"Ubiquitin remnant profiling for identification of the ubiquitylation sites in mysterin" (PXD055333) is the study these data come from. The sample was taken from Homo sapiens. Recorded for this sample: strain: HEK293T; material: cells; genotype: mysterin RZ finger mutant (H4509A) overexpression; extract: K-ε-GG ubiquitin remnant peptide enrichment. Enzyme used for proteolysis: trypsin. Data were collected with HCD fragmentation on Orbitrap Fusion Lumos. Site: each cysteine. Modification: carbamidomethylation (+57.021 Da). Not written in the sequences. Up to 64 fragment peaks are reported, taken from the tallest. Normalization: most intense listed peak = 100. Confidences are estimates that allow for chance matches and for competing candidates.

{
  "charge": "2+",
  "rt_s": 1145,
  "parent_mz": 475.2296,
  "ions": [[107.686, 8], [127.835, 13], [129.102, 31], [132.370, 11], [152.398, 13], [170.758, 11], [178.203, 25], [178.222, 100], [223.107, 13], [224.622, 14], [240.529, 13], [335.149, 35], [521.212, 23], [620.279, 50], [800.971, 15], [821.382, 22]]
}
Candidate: SK[GG]VADCR, probability 99%
Precursor error: -0.1 ppm
Explained intensity: 27%
Backbone bonds with an ion: 3 of 6
Protein: Apoptotic protease-activating factor 1 (APAF1, O14727)
Neutral mass: 948.445 Da
Peak assignments:
335.149 y2
521.212 y4
620.279 y5